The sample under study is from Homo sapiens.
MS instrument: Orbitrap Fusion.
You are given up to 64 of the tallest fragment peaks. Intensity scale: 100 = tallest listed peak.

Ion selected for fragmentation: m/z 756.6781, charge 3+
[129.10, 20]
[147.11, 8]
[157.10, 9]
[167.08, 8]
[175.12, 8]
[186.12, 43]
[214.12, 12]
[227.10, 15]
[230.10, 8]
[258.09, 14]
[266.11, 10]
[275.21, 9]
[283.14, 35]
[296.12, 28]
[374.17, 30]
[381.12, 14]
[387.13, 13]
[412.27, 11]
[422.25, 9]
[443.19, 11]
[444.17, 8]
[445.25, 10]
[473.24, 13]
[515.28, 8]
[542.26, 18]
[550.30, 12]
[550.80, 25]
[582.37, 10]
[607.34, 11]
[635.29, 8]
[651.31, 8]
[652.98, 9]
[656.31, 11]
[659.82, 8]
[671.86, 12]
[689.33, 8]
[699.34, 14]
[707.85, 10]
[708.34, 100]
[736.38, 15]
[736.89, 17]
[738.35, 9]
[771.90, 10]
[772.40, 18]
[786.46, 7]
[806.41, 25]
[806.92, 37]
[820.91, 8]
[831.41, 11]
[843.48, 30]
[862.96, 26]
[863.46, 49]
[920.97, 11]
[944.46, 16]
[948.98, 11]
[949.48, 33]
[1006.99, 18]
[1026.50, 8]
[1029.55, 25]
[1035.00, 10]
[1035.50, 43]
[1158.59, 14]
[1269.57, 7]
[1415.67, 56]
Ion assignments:
* 708.34 = y13²⁺
* 1415.67 = y13
* 186.12 = a2
* 283.14 = b3-H3PO4
* 843.48 = y8
* 374.17 = int PEF
* 1029.55 = y10
* 129.10 = y1-H2O
* 944.46 = y17²⁺
* 227.10 = int PE
* 1158.59 = y11
* 381.12 = b3
* 258.09 = int PC[+57.0215]
* 699.34 = y13-H2O²⁺
* 387.13 = int PC[+57.0215]E
* 473.24 = int PEFV
* 214.12 = b2
* 831.41 = y15²⁺
* 656.31 = b6-H3PO4
* 412.27 = y3
* 582.37 = y5
* 275.21 = y2
* 422.25 = y8²⁺
* 147.11 = y1
* 515.28 = y10²⁺
* 659.82 = y12²⁺
* 230.10 = int PC[+57.0215]-CO
* 786.46 = y7
Putative peptide: NVS[+79.9663]PEFVPC[+57.0215]EGEGGFGLHKK
ID confidence: 99%
Formula: C97H147N26O33PS | Matched intensity: 50% | Protein match: Centrosomal protein of 152 kDa (CEP152, O94986) | Protein's organism: Homo sapiens | Neutral mass: 2267.012 Da